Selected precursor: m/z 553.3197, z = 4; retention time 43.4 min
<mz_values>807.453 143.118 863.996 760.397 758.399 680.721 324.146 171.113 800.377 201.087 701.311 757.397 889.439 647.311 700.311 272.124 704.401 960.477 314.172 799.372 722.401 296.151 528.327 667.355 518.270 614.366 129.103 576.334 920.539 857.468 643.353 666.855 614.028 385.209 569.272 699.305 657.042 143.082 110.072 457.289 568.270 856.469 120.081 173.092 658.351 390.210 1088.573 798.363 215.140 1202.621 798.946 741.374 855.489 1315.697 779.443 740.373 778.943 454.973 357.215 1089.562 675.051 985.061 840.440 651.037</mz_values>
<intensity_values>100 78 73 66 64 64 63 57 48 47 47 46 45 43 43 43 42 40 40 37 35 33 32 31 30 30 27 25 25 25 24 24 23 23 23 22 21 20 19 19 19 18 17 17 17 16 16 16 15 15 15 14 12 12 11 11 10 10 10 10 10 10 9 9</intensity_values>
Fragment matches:
807.45 y14++
143.12 a2
864.00 y15++
760.40 y6
680.72 y18+++
171.11 b2
201.09 int. AE
889.44 y7
647.31 y5
272.12 int. AAE
704.40 y19+++
960.48 y8
314.17 int. AEI
722.40 y12++
518.27 y4
614.37 y16+++ isotope
576.33 y15+++
920.54 y16++
614.03 y16+++
385.21 int. AAEI
657.04 y17+++
143.08 int. AA
173.09 int. AE-CO
658.35 y11++
390.21 y3
1088.57 y9
1202.62 y10
798.95 y14-NH3++
855.49 y15-NH3++
1315.70 y11
779.44 y13++ isotope
778.94 y13++
985.06 y17++
Interpretation: VAAEILGIKLNKAEIEQSQR
Estimated confidence: 99%
Modified residues: none; Molecular formula: C96H168N28O31; Monoisotopic mass: 2209.2430 Da; Error: +3.0 ppm; Matched intensity: 58%; Bond coverage: 17 of 19; From protein: Ras-related protein Rab-28 (RAB28, P51157); Organism: Homo sapiens; Order not shown by the fragments: S18-R20

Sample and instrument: organism=Homo sapiens. The proteins had been digested by trypsin. These are HCD spectra.